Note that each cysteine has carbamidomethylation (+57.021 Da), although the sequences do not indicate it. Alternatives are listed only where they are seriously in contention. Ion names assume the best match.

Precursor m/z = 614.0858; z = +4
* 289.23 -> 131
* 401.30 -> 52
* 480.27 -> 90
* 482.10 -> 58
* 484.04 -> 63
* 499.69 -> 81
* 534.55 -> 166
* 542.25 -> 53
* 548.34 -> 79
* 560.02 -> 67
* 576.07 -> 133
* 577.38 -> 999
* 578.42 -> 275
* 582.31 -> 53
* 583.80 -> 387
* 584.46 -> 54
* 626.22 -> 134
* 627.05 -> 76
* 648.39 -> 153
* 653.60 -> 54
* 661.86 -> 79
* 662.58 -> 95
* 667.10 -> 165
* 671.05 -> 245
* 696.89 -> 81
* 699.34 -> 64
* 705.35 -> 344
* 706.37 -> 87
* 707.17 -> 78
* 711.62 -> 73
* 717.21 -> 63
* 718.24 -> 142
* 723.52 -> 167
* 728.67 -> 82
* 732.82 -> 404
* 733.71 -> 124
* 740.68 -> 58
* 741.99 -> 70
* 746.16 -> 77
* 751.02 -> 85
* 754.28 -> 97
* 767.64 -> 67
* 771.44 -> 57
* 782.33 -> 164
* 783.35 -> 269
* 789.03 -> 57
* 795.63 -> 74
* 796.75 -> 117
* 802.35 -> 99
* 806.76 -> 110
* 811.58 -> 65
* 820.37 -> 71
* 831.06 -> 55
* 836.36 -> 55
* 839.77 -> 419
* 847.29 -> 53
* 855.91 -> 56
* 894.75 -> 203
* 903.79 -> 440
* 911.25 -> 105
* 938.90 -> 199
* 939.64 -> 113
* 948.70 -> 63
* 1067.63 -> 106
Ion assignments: 480.27 y4, 577.38 y5 +P, 289.23 y5 2+, 648.39 y6 +A, 705.35 y7 +G, 1067.63 b10, 534.55 b10 2+, 696.89 b13 2+ +PDL, 732.82 b14 2+ +A, 782.33 b15 2+ +V, 839.77 b16 2+ +D, 903.79 b18 2+ +AG, 938.90 b19 2+ +A, 578.42 y5 isotope, 706.37 y7 isotope
Top hit: ATLQEVVGLRPDLAVDAGAPYAAR, probability 0.90
Modifications: none
Theoretical neutral mass: 2452.3074 Da
Bonds covered: 9 of 23

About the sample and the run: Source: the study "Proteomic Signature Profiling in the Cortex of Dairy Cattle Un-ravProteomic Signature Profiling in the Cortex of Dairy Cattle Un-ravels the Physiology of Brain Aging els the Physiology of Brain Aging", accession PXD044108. The origin of the sample is Bos taurus. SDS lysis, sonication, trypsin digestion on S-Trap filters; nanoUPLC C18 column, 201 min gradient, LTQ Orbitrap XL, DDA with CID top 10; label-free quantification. Sample conditions: material: brain cortex; health: healthy; treatment: adult (7-12 years). The protease here was trypsin. How were the ions fragmented? By CID. Fragment masses are of low resolution, good to about 0.5 m/z.